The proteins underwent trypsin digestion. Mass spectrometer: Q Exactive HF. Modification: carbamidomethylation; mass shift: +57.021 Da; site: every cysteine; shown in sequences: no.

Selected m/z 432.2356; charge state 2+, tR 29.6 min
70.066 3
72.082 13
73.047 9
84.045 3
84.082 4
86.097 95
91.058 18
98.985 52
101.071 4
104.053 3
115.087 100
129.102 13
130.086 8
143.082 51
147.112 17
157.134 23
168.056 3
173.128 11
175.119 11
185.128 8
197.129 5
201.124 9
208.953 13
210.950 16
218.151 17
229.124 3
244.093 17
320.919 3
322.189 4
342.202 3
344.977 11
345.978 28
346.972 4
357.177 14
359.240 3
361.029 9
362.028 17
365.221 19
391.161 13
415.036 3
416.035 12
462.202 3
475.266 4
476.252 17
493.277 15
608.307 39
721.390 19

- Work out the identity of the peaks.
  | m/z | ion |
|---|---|
| 115.087 | a2 |
| 86.097 | immonium L/I |
| 143.082 | b2 |
| 608.307 | y5 |
| 157.134 | internal AL-CO |
| 721.390 | y6 |
| 365.221 | y3 |
| 476.252 | y4-NH3 |
| 218.151 | y2 |
| 244.093 | internal DQ |
| 147.112 | y1 |
| 493.277 | y4 |
| 357.177 | internal LDQ |
| 391.161 | internal DQF |
| 129.102 | y1-H2O |
| 201.124 | y2-NH3 |
| 185.128 | internal AL |
| 130.086 | y1-NH3 |
| 84.082 | immonium K-NH3 |
| 475.266 | y4-H2O |
| 101.071 | immonium Q |
| 462.202 | internal DQFA |
| 84.045 | immonium Q-NH3 |

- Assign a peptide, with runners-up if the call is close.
  AALDQFAK
Assignment confidence: 0.99

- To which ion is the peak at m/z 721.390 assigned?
  Assignment for m/z 721.390: y6, i.e. the last 6 residues (LDQFAK), charge 1+.

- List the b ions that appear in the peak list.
  b2.